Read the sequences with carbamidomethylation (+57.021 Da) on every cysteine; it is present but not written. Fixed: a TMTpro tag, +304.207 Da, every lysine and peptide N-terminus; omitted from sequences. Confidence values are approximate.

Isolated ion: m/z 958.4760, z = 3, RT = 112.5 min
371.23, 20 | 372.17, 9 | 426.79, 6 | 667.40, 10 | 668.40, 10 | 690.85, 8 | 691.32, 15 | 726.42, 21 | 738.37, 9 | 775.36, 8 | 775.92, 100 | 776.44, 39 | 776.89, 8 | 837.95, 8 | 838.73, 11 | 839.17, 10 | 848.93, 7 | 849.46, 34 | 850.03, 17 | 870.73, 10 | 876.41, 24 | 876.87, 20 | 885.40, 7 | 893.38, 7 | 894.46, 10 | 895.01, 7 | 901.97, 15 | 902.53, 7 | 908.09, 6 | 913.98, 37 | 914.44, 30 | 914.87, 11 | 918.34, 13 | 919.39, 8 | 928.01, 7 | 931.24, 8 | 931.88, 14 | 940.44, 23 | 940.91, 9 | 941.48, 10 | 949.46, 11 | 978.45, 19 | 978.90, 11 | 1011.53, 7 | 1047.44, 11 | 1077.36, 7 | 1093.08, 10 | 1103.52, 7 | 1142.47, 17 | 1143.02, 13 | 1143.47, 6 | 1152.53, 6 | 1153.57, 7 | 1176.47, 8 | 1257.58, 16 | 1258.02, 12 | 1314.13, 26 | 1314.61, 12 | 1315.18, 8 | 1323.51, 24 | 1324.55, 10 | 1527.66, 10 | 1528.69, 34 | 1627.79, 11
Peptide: DKPSGDTAAVFEEGGDVDDLLD
How sure: secure
Mods: only the fixed ones
Bond coverage: 12 of 21
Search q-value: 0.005
Protein: X-ray repair cross-complementing protein 5 (XRCC5, P13010)
Residues: 709-730
Measured neutral mass: 2872.406 Da
Termini: one end was not made by the enzyme
Peak assignments: 426.79 (b2^2) | 690.85 (b8^2) | 726.42 (b9^2) | 775.92 (b10^2) | 849.46 (b11^2) | 913.98 (b12^2) | 918.34 (y9) | 919.39 (y9 M+1) | 949.46 (b3) | 978.45 (b13^2) | 1047.44 (y10) | 1093.08 (b16^2) | 1142.47 (b17^2) | 1176.47 (y11) | 1257.58 (b19^2) | 1314.13 (b20^2) | 1323.51 (y12) | 1324.55 (y12 M+1)

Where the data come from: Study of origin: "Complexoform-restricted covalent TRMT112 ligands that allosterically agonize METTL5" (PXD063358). The sample derives from Homo sapiens. Experimental condition: strain: Ramos; material: cells; extract: streptavidin enrichment of probe-labelled proteins (protein-directed ABPP); method: TMT multiplex, MS3, Orbitrap; multiplexed conditions: DMSO or competitors FWG-1A, FWG-1B, FWG-2A, FWG-2B (50 µM, 3 h) followed by alkyne probes FWG-3A, FWG-3B, FWG-4A, FWG-4B (10 µM, 1 h); fraction: 04. Proteins were subjected to digestion with trypsin. MS/MS fragmentation: CID. Fragment m/z values are accurate only to about 0.5.